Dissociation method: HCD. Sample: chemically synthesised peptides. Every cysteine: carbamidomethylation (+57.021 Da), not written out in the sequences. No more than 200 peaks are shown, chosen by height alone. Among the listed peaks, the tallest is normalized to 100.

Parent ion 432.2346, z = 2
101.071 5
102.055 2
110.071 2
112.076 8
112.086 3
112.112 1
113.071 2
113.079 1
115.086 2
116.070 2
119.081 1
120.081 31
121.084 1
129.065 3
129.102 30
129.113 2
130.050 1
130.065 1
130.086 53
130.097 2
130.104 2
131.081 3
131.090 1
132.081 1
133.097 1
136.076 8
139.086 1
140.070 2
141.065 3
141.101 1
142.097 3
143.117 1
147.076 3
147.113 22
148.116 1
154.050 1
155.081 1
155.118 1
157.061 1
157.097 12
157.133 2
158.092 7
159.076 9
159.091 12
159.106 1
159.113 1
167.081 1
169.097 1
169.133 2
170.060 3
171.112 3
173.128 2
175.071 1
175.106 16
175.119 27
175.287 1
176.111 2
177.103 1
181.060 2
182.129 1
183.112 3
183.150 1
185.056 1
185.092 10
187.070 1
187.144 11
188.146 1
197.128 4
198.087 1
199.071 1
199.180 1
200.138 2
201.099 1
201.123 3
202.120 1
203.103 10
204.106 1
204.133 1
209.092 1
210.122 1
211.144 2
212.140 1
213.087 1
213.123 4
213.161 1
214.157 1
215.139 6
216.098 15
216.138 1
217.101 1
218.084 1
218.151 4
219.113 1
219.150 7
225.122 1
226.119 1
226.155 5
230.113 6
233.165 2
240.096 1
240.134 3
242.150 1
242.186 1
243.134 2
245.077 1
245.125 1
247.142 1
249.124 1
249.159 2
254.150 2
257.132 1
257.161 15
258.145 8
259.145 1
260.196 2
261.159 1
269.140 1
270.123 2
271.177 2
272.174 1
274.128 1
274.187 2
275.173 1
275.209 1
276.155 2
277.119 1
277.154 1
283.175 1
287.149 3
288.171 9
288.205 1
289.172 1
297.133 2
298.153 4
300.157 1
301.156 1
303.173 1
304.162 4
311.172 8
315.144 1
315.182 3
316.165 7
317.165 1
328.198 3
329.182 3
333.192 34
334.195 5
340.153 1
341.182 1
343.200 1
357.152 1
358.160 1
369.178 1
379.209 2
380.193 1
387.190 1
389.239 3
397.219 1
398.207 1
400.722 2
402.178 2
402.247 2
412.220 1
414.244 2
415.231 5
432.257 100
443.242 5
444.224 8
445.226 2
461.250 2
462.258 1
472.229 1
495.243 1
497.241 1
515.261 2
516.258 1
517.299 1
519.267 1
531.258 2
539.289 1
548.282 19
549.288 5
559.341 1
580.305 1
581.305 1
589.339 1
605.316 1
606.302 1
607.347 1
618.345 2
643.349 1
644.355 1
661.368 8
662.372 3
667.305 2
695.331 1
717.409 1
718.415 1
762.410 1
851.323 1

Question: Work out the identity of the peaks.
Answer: y1 147.113, y2 333.192, y3 461.250, y4 548.282, y5 661.368, y6 762.410, b2 203.103, y1-18 129.102, y1-17 130.086, y2-18 315.182, y2-17 316.165, y3-18 443.242, y3-17 444.224, y4-17 531.258, b2-18 185.092, a2 175.106, internal-LSQ-18 311.172, internal-LSQ 329.182, internal-SQW 402.178, internal-LSQW 515.261, imm(Q) 101.071, imm(W) 159.091, y1 isotope 148.116, a2 isotope 176.111, b2 isotope 204.106, y2-17 isotope 317.165, y2 isotope 334.195, y3-17 isotope 445.226, y3 isotope 462.258, y4 isotope 549.288, y5 isotope 662.372

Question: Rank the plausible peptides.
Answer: TTLSQWK - 99%
Another precursor seems to contribute: FVTQLEK (2+), giving b2 247.142, y2 276.155, y3 389.239, y4 517.299, y5 618.345, y6 717.409